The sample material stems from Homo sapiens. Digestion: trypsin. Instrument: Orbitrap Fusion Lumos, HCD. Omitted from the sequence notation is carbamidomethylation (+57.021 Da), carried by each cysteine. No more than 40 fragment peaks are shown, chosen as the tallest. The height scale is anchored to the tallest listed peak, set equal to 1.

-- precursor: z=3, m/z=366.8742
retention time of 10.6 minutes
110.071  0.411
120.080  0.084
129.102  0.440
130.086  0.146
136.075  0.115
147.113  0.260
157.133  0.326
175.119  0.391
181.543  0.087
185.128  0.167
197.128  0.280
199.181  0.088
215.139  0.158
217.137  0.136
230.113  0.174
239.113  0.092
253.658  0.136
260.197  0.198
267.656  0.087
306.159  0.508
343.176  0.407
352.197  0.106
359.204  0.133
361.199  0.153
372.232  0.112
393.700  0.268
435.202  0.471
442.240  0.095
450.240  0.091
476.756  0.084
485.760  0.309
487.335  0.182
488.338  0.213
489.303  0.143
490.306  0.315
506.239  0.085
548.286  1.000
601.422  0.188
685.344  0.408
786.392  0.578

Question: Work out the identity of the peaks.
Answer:
175.12,y1 +R
306.16,y2 +M
435.20,y3 +E
548.29,y4 +L
685.34,y5 +H
343.18,y5²⁺
786.39,y6 +T
393.70,y6²⁺
450.24,y7²⁺ +L
485.76,y8²⁺ +A
476.76,y8-H2O²⁺
267.66,b5-NH3²⁺
361.20,prec-NH3³⁺
157.13,int. AL-CO
185.13,int. AL
197.13,int. LT-H2O
215.14,int. LT
239.11,int. TH
352.20,int. LTH
110.07,H immonium

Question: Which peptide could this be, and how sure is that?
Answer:
  KALTHLEMR (99%)

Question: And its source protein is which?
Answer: Metastasis-associated protein MTA2 (MTA2, O94776), residues 618 to 626.